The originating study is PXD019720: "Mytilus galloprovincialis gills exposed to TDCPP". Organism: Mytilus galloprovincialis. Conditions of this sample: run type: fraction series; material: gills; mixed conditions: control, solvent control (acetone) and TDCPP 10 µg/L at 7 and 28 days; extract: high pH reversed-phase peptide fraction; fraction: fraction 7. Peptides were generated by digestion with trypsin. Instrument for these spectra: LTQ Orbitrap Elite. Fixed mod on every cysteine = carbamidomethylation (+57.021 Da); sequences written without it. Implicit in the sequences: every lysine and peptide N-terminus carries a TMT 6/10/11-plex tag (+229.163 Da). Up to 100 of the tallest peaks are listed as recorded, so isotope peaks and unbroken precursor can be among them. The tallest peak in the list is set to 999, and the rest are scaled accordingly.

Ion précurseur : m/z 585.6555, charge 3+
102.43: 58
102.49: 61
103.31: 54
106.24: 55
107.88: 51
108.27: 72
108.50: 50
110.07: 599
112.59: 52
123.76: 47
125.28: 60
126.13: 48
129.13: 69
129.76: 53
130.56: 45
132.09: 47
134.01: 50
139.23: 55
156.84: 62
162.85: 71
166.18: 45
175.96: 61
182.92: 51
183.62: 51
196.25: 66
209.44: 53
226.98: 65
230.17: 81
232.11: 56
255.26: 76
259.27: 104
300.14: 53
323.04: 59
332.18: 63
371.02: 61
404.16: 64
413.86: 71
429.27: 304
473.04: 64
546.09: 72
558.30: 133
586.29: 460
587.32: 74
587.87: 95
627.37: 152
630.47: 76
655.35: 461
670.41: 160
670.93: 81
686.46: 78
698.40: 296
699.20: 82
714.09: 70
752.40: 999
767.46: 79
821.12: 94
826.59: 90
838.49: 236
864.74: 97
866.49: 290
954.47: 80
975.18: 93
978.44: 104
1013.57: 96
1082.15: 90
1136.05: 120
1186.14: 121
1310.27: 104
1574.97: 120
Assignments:
- y7, 752.40
- imm H, 110.07
- y6, 655.35
- b2, 429.27
- b5, 698.40
- b7, 866.49
- a7, 838.49
- a5, 670.41
- b4, 627.37
- y5, 558.30
- intact tag, 230.17
- reporter ion, 129.13
- reporter ion, 126.13
Peptide: AQPTAPAHPPASQPR (confidence 0.99)
PTMs: only the fixed ones
Molecular formula: C74[13C]4H124N23[15N]O22
Calculated mass: 1753.9427 Da
Bonds covered: 7 of 14
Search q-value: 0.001
Organism: Mytilus galloprovincialis
Measured neutral mass: 1753.945 Da
Order not shown by the fragments: A1-Q2, P3-T4, P6-A7, A11-R15